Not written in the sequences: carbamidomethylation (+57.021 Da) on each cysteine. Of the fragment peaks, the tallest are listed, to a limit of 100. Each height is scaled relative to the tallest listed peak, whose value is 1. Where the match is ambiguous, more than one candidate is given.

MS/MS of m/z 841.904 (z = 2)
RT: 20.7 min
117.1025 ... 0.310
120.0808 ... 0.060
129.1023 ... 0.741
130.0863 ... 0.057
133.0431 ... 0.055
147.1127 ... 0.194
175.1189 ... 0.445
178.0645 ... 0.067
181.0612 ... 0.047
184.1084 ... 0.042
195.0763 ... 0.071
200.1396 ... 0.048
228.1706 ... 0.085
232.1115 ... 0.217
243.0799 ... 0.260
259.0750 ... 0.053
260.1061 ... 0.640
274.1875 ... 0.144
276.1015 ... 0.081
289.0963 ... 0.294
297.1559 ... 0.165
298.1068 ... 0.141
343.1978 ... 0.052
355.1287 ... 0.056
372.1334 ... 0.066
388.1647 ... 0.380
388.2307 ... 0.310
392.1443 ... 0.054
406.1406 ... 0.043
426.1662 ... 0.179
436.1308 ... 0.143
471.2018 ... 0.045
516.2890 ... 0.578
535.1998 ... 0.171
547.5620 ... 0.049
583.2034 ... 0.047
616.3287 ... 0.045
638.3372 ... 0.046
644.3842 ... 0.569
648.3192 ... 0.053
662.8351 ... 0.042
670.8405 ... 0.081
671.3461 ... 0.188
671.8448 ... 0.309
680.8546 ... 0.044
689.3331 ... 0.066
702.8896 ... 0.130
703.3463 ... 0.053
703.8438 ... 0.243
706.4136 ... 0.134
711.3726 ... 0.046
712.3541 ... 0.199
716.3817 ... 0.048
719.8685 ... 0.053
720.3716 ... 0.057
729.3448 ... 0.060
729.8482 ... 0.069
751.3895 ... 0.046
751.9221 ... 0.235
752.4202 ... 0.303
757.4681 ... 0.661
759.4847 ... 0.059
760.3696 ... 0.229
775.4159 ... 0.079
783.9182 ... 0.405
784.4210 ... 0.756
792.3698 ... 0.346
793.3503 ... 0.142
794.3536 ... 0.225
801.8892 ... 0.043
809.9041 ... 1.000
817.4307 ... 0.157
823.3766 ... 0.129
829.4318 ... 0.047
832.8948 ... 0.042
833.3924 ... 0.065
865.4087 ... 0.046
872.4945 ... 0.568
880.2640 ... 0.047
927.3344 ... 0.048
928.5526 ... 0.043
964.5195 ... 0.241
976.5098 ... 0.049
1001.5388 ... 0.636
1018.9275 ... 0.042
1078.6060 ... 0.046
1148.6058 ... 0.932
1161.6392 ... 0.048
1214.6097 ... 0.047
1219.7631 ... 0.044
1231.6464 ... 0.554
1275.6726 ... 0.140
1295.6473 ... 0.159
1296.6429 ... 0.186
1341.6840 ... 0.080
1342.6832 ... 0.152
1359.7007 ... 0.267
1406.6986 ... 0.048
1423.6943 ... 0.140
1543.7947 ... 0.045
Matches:
#1 VCQM(ox)FEDLKQNVR: confident
Mods: oxidation on M4
Formula: C70H115N21O23S2
Calculated mass: 1681.7916 Da
Cleavages seen: 12 of 12
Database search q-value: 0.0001
Species: Acetivibrio thermocellus
Measured neutral mass: 1681.793 Da
Residues whose order the peaks leave open: none
Ions assigned: [(120.0808, "Imm-F"), (133.0431, "Imm-C(cam)"), (175.1189, "y1"), (232.1115, "a2"), (260.1061, "b2"), (274.1875, "y2"), (276.1015, "int QM(ox)"), (289.0963, "int CQ"), (388.1647, "b3"), (388.2307, "y3"), (392.1443, "int FED"), (436.1308, "int CQM(ox)"), (471.2018, "b4-CH4SO"), (516.2890, "y4"), (535.1998, "b4"), (583.2034, "int CQM(ox)F"), (616.3287, "y10-CH4SO++"), (644.3842, "y5"), (648.3192, "y10++"), (703.3463, "y11-H2O++"), (703.8438, "y11-NH3++"), (712.3541, "y11++"), (757.4681, "y6"), (760.3696, "y12-CH4SO++"), (792.3698, "y12++"), (809.9041, "precursor-CH4SO++"), (832.8948, "precursor-H2O++"), (833.3924, "precursor-NH3++"), (872.4945, "y7"), (1001.5388, "y8"), (1148.6058, "y9"), (1231.6464, "y10-CH4SO"), (1295.6473, "y10"), (1296.6429, "y10 iso1"), (1359.7007, "y11-CH4SO"), (1423.6943, "y11")]

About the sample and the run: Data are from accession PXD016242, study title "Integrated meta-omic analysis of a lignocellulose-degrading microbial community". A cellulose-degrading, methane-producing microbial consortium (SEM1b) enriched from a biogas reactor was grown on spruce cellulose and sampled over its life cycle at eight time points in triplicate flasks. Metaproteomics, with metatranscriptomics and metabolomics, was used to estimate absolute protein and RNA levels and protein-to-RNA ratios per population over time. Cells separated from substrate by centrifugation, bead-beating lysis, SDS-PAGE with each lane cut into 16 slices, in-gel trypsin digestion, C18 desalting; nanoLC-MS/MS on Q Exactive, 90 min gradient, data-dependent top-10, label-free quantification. Sample details: organism: SEM1b microbial consortium (Ruminiclostridium thermocellum, Coprothermobacter proteolyticus, Methanothermobacter thermautotrophicus and others); material: cells from culture; medium: spruce cellulose medium; time: 23 h. Digestion of the proteins employed trypsin. Instrument: Q Exactive (fragmentation by HCD).